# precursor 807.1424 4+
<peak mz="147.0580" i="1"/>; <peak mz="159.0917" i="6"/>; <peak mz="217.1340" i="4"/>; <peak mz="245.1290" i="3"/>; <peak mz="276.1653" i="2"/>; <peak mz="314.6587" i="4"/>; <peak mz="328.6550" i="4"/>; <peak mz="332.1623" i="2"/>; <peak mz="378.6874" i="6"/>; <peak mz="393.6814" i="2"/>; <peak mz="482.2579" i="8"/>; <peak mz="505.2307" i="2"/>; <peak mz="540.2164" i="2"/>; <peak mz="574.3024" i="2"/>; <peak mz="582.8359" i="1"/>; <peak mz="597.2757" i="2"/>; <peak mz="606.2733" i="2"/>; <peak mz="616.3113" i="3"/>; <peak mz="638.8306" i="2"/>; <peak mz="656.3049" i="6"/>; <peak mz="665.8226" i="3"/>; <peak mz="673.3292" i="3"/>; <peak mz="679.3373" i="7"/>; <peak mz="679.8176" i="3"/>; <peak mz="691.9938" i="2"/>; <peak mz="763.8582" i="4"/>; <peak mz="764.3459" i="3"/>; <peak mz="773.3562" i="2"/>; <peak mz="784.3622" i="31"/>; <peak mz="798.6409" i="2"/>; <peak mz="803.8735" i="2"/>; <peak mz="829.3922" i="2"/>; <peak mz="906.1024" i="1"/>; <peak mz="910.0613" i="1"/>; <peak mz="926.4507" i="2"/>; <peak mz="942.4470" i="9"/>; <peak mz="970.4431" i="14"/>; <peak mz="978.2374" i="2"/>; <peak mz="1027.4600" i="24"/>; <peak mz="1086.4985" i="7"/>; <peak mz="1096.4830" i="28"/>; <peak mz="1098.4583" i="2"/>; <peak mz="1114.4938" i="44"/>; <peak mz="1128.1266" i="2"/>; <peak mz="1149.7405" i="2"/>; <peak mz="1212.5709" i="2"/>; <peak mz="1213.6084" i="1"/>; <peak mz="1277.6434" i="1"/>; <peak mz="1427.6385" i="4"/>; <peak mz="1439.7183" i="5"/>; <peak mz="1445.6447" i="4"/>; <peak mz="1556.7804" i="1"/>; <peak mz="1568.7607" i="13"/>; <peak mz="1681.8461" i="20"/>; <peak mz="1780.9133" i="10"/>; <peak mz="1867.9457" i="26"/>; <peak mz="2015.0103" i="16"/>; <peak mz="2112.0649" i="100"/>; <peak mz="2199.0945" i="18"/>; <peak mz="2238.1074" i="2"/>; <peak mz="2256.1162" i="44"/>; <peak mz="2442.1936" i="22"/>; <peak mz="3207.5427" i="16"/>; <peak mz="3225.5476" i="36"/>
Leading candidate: [+229.1629]-DHC[+71.0371]QWGSPFSVIEYEC[+71.0371]K[+229.1629]PNETR (0.99)
Elemental formula: C136[13C]8H215N35[15N]2O43S2
Calculated monoisotopic mass: 3224.5425 Da
Precursor mass error: -0.6 ppm
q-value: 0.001
Protein match: CB1 cannabinoid receptor-interacting protein 1 (Cnrip1, Q5M8N0)
Location: 132-153
Measured neutral mass: 3224.540 Da
Residues the ladder does not order: D1-H2, C16-K17, P18-E20, T21-R22
Peak identities: 159.0917 -> immonium W | 217.1340 -> internal PF-CO | 245.1290 -> internal PF | 276.1653 -> y2 | 328.6550 -> b3++ | 332.1623 -> internal SPF | 482.2579 -> b2 | 505.2307 -> b6-H2O++ | 574.3024 -> y7++ | 597.2757 -> b8-H2O++ | 606.2733 -> b8++ | 616.3113 -> y5 | 638.8306 -> y8++ | 656.3049 -> b3 | 679.8176 -> b9++ | 763.8582 -> b11-H2O++ | 764.3459 -> b11-NH3++ | 784.3622 -> b4 | 942.4470 -> a5 | 970.4431 -> b5 | 1027.4600 -> b6 | 1086.4985 -> a7 | 1096.4830 -> b7-H2O | 1114.4938 -> b7 | 1427.6385 -> b10-H2O | 1439.7183 -> y9 | 1445.6447 -> b10 | 1568.7607 -> y10 | 1681.8461 -> y11 | 1780.9133 -> y12 | 1867.9457 -> y13 | 2015.0103 -> y14 | 2112.0649 -> y15 | 2199.0945 -> y16 | 2238.1074 -> y17-H2O | 2256.1162 -> y17 | 2442.1936 -> y18 | 3225.5476 -> p

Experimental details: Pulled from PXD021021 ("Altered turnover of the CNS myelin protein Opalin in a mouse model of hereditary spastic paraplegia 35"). The sample comes from Mus musculus. Recorded for this sample: material: brain myelin; mixed conditions: wild type and FA2H knockout at 6, 13 and 17 months. Proteins were cut into peptides with trypsin. MS instrument: LTQ Orbitrap Velos. Fragment peaks have been charge-reduced to 1+ wherever their charge could be determined.